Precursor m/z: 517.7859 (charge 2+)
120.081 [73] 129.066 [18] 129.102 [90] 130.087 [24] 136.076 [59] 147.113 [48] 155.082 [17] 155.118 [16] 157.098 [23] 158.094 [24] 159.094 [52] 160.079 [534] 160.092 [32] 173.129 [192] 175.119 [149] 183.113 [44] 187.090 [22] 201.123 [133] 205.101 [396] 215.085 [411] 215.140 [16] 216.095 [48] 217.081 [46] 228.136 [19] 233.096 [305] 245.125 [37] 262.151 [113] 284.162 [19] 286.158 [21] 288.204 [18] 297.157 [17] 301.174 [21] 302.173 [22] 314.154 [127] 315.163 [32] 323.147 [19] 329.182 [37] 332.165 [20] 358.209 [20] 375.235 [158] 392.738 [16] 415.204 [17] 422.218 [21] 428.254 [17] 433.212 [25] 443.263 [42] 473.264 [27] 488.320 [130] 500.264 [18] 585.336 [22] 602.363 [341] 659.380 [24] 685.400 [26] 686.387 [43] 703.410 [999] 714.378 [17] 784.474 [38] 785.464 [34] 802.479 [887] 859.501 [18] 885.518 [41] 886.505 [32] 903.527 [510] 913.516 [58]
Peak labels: 158.094 is y1-NH3, 173.129 is TV-CO internal, 175.119 is y1, 183.113 is TV-H2O internal, 201.123 is TV internal, 205.101 is a2, 215.085 is b2-H2O, 228.136 is NL internal, 233.096 is b2, 245.125 is y2-NH3, 262.151 is y2, 284.162 is TVT-H2O internal, 302.173 is TVT internal, 314.154 is b3-H2O, 329.182 is TNL internal, 332.165 is b3, 358.209 is y3-NH3, 375.235 is y3, 392.738 is y7-H2O^2, 415.204 is b4-H2O, 428.254 is VTNL internal, 433.212 is b4, 443.263 is y8-H2O^2, 488.320 is y4, 585.336 is y5-NH3, 602.363 is y5, 685.400 is y6-H2O, 686.387 is y6-NH3, 703.410 is y6, 784.474 is y7-H2O, 802.479 is y7, 885.518 is y8-H2O, 886.505 is y8-NH3, 903.527 is y8
Shortlist:
1. MTVTNLLSR (prob. 0.99)
Modified residues: none
Chemical formula: C43H79N13O14S
Theoretical neutral mass: 1033.5590 Da
Mass error: -1.7 ppm
Residues whose order the peaks leave open: none

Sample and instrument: Conditions of this sample: strain: H9c2. Peptides were produced with trypsin as the protease. Dissociation method: HCD.